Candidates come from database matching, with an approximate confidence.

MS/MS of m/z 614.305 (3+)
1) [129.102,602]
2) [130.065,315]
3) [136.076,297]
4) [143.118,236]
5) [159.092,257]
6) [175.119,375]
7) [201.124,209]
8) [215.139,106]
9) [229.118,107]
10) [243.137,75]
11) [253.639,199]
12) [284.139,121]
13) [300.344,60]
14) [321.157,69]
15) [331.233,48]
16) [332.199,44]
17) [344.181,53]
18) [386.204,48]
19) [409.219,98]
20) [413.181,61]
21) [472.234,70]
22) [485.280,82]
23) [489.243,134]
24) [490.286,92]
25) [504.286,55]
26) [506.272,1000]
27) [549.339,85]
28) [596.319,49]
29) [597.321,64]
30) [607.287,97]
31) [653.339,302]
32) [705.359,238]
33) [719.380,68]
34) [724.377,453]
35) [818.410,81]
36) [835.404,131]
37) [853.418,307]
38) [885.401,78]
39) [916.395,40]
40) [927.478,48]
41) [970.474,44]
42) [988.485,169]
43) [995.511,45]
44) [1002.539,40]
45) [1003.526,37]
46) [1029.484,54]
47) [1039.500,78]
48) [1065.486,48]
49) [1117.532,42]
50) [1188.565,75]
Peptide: KFDLNSPWEAFPAYR (very high)
Molecular formula: C88H121N21O23 | Calculated mass: 1839.8944 Da | Explained intensity: 65% | Bonds covered: 9 of 14 | Protein match: NADH dehydrogenase [ubiquinone] iron-sulfur protein 3, mitochondrial (Ndufs3, Q9DCT2) | Organism: Mus musculus | Order taken from the database: K1-L4, N5-S6, A13-Y14
Marked peaks: 175.12 = y1 +R, 409.22 = y3 +AY, 506.27 = y4 +P, 253.64 = y4^2, 653.34 = y5 +F, 724.38 = y6 +A, 853.42 = y7 +E, 1039.50 = y8 +W, 504.29 = b4, 705.36 = b6 +NS, 988.49 = b8 +PW, 1117.53 = b9 +E, 1188.57 = b10 +A, 321.16 = y2-NH3, 489.24 = y4-NH3, 835.40 = y7-H2O, 344.18 = b6-H2O^2, 970.47 = b8-H2O, 201.12 = DL-CO internal, 229.12 = DL internal, 284.14 = PW internal, 413.18 = PWE internal, 136.08 = immonium Y, 159.09 = immonium W

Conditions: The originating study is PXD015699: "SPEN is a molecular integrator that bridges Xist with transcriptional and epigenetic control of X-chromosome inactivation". This one is from Mus musculus. Experimental condition: material: nuclear extract; extract: GFP-trap immunoprecipitate. The enzyme used for digestion was trypsin. Instrument: Q Exactive HF-X, HCD.